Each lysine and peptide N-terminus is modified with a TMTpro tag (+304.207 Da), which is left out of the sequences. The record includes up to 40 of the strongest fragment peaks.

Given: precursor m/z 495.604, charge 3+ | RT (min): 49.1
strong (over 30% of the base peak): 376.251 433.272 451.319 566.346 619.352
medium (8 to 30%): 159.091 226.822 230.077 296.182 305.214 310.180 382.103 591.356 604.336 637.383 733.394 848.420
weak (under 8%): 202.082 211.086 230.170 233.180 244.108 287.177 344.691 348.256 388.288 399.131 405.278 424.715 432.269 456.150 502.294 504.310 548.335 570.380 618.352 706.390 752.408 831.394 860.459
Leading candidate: AGWNDADK
Probability: 99%
Modifications: only the fixed ones; Theoretical neutral mass: 1483.7916 Da; Share of listed intensity explained: 75%; Bond coverage: 7 of 7; Species: Bdellovibrio bacteriovorus; Order taken from the database: none
Identified fragments: 451.319 = y1 | 566.346 = y2 | 637.383 = y3 | 752.408 = y4 | 376.251 = b1 | 433.272 = b2 | 619.352 = b3 | 733.394 = b4 | 848.420 = b5 | 548.335 = y2-18 | 831.394 = b5-17 | 348.256 = a1 | 405.278 = a2 | 591.356 = a3 | 202.082 = int(ND-28) | 230.077 = int(ND) | 244.108 = int(GW) | 159.091 = imm(W) | 305.214 = tag ion

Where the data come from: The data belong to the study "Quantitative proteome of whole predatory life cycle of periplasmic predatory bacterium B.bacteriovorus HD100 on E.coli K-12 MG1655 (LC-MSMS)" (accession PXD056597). The biological source of the sample is Bdellovibrio bacteriovorus HD100. Experimental condition: strain: HD100 and K-12 MG1655; material: cell pellet; genotype: wild type; medium: Ca/HEPES buffer. The digest was prepared with trypsin. For these measurements the instrument was Orbitrap Fusion Lumos.